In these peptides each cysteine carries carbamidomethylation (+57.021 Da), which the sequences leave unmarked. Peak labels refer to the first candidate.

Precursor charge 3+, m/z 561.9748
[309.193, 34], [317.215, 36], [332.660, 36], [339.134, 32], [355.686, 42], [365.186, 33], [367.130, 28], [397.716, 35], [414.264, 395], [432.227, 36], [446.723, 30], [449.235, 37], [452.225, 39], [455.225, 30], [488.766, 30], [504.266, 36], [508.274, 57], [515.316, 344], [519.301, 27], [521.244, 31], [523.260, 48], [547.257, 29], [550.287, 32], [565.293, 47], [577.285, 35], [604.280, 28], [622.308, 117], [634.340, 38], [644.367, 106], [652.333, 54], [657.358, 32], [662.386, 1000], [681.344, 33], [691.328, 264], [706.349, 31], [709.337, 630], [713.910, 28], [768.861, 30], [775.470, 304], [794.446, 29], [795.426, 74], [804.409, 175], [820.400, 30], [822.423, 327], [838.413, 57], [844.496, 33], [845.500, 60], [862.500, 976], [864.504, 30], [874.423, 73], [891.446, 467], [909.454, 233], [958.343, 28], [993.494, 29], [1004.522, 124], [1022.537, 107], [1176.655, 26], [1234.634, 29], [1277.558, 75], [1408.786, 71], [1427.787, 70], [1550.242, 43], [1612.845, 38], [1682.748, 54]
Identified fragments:
317.215,y3+
414.264,y4+
515.316,y5+
662.386,y6+
775.470,y7+
862.500,y8+
1176.655,y11+
657.358,y12++
713.910,y13++
622.308,b5+
709.337,b6+
822.423,b7+
909.454,b8+
455.225,b8++
1022.537,b9+
644.367,y6-H2O+
844.496,y8-H2O+
1408.786,y13-H2O+
691.328,b6-H2O+
804.409,b7-H2O+
891.446,b8-H2O+
446.723,b8-NH3++
1004.522,b9-H2O+
681.344,a6+
449.235,internal-SLFT
452.225,internal-LHNS
Rank 1: AWLHNSISLFTPVAK (99%)
Molecular formula: C80H122N20O20
Intensity explained: 79%
From protein: Carboxylic ester hydrolase (PDIGIT_LOCUS9791, A0A9W4UKR8)
Order not fixed by the main ion series: A1-W2, V13-K15

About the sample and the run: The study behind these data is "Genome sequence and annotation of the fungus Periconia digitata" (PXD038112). The sample was obtained from Periconia digitata. Sample details: strain: Y3 (CNCM I-4278); material: mycelium. enzyme=trypsin. Spectra were acquired on timsTOF Pro.